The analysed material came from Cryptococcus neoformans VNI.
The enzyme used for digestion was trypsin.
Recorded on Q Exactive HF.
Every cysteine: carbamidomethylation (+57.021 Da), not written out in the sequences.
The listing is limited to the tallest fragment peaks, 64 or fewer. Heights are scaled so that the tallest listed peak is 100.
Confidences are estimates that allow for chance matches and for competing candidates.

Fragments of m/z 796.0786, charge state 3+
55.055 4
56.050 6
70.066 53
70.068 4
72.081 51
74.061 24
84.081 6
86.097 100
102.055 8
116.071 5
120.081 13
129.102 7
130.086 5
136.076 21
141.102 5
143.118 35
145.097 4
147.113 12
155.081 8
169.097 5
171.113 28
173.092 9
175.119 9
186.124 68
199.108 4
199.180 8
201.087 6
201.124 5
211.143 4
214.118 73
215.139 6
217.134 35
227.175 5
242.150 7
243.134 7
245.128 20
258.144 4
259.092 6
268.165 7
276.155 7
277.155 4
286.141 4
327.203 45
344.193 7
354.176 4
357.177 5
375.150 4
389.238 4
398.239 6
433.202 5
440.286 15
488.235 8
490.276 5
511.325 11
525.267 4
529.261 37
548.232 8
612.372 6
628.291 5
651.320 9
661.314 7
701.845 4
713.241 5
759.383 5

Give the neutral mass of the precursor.
By the relation M = (m/z − 1.00728) × 3, M is 2385.214 Da.

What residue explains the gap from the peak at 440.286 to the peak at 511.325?
The match is alanine (A): gap 71.039, residue mass 71.037.

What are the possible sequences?
NVIIATGSEVTPFPGLEIDEER - 99%

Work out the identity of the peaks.
L/I immonium at 86.097; b2+ at 214.118; a2+ at 186.124; P immonium at 70.066; V immonium at 72.081; b3+ at 327.203; y9++ at 529.261; internal-PF-CO at 217.134; internal-GL-CO at 143.118; internal-GL at 171.113; T immonium at 74.061; internal-PF at 245.128; b4+ at 440.286; F immonium at 120.081; b5+ at 511.325; y11++ at 651.320; y1+ at 175.119; internal-AT at 173.092; y4+ at 548.232; internal-II-CO at 199.180; E immonium at 102.055; internal-PG at 155.081; internal-PGL at 268.165; internal-LE at 243.134; y5+ at 661.314; internal-LE-CO at 215.139; internal-EE at 259.092; b6+ at 612.372; y3+ at 433.202; internal-II at 227.175; internal-VT at 201.124; internal-AT-CO at 145.097; y12++ at 701.845; internal-TGSE at 375.150; internal-TP at 199.108